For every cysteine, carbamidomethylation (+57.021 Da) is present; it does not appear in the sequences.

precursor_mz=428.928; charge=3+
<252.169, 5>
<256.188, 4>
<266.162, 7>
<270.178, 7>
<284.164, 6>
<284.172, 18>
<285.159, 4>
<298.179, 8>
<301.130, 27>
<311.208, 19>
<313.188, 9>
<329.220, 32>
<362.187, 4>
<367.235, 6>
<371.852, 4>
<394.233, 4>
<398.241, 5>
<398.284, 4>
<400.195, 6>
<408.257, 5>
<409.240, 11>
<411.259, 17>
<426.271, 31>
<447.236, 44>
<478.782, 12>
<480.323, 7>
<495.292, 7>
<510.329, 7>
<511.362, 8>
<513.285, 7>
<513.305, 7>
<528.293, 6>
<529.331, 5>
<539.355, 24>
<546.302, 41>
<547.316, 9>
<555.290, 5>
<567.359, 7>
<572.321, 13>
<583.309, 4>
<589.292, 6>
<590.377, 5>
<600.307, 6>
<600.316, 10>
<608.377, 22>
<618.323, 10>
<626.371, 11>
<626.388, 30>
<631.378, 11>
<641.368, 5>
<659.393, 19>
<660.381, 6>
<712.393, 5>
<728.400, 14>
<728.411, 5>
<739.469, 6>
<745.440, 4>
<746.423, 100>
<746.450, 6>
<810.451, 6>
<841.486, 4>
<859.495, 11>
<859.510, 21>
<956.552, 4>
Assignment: SKIPISLVYHK (prob. 99%)
Modifications: none
Theoretical neutral mass: 1283.7602 Da
Intensity explained: 71%
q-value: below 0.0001
Precursor neutral mass: 1283.762 Da
Fragment matches: 266.162: y(2)-H2O, 270.178: b(5)²⁺, 284.172: y(2), 298.179: internal PIS, 301.130: internal YH, 311.208: b(3)-H2O, 329.220: b(3), 400.195: internal VYH, 408.257: b(4)-H2O, 409.240: b(4)-NH3, 411.259: b(8)-NH3²⁺, 426.271: b(4), 447.236: y(3), 478.782: y(8)²⁺, 510.329: internal PISLV, 511.362: a(5), 513.285: internal LVYH, 528.293: y(4)-H2O, 539.355: b(5), 546.302: y(4), 590.377: y(10)-H2O²⁺, 608.377: b(6)-H2O, 626.388: b(6), 659.393: y(5), 728.411: y(6)-H2O, 739.469: b(7), 746.423: y(6), 841.486: y(7)-H2O, 859.510: y(7), 956.552: y(8)

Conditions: Sampled organism(s): Chryseobacterium nematophagum. Experimental condition: material: culture supernatant (secreted proteins); time: overnight culture; extract: TCA precipitation. The protease used was trypsin. Spectra from timsTOF HT.